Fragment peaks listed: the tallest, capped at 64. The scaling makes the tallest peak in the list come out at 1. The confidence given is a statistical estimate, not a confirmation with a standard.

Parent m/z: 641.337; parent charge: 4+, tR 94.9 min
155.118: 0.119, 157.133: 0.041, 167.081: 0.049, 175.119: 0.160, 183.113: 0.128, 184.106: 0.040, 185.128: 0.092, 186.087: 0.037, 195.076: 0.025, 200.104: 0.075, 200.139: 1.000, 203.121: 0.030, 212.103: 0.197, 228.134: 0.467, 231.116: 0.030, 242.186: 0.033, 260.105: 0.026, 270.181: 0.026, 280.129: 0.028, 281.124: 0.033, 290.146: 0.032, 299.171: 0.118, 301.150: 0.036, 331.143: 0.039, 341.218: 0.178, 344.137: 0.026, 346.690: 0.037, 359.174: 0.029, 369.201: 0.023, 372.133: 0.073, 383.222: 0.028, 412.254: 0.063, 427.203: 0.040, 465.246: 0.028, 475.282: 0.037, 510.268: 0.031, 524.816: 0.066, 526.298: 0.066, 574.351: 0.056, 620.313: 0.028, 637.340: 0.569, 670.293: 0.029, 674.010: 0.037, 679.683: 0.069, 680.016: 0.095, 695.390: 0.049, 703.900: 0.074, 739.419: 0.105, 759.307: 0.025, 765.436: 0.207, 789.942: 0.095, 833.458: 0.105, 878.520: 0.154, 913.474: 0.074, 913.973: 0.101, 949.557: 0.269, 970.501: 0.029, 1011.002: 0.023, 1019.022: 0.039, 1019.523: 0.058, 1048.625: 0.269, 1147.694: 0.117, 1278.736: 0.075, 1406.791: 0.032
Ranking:
1. NIIANPNC[Carbamidomethyl]STAQMVVALKPLHDR (high, 99%)
Modified residues: carbamidomethylation on C8; Elemental formula: C109H184N34O33S2; Monoisotopic mass: 2561.3206 Da; Cleavages seen: 20 of 22; Organism: Ruegeria pomeroyi; Observed mass: 2561.319 Da
Fragment ions:
155.118: 0.119 "unassigned", 157.133: 0.041 "int IA-CO", 167.081: 0.049 "unassigned", 175.119: 0.160 "y1", 183.113: 0.128 "unassigned", 184.106: 0.040 "int NP-CO", 185.128: 0.092 "int IA", 186.087: 0.037 "int AN", 195.076: 0.025 "unassigned", 200.104: 0.075 "int AQ", 200.139: 1.000 "a2", 203.121: 0.030 "int MV-CO", 212.103: 0.197 "int NP", 228.134: 0.467 "b2", 231.116: 0.030 "int MV", 242.186: 0.033 "int LK", 260.105: 0.026 "int QM", 270.181: 0.026 "int VVA", 280.129: 0.028 "unassigned", 281.124: 0.033 "unassigned", 290.146: 0.032 "y2", 299.171: 0.118 "int IAN", 301.150: 0.036 "int TAQ", 331.143: 0.039 "int AQM", 341.218: 0.178 "b3", 344.137: 0.026 "unassigned", 346.690: 0.037 "unassigned", 359.174: 0.029 "int QMV", 369.201: 0.023 "unassigned", 372.133: 0.073 "int PNC[Carbamidomethyl]", 383.222: 0.028 "y6 2+", 412.254: 0.063 "b4", 427.203: 0.040 "y3", 465.246: 0.028 "unassigned", 475.282: 0.037 "y8 2+", 510.268: 0.031 "unassigned", 524.816: 0.066 "y9 2+", 526.298: 0.066 "b5", 574.351: 0.056 "y10 2+", 620.313: 0.028 "y5-NH3", 637.340: 0.569 "y5", 670.293: 0.029 "unassigned", 674.010: 0.037 "unassigned", 679.683: 0.069 "y18 3+", 680.016: 0.095 "y18 3+ M+1", 695.390: 0.049 "y12-NH3 2+", 703.900: 0.074 "y12 2+", 739.419: 0.105 "y13 2+", 759.307: 0.025 "unassigned", 765.436: 0.207 "y6", 789.942: 0.095 "y14 2+", 833.458: 0.105 "y15 2+", 878.520: 0.154 "y7", 913.474: 0.074 "y16 2+", 913.973: 0.101 "y16 2+ M+1", 949.557: 0.269 "y8", 970.501: 0.029 "y17 2+", 1011.002: 0.023 "unassigned", 1019.022: 0.039 "y18 2+", 1019.523: 0.058 "y18 2+ M+1", 1048.625: 0.269 "y9", 1147.694: 0.117 "y10", 1278.736: 0.075 "y11", 1406.791: 0.032 "y12"

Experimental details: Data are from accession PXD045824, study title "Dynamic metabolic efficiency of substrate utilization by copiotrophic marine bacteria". Species in the dataset: Alteromonas macleodii and Ruegeria pomeroyi DSS-3. Experimental condition: strain: DSS-3; material: cells; medium: acetate. The enzyme used for digestion was trypsin. The spectra were recorded on Orbitrap Fusion.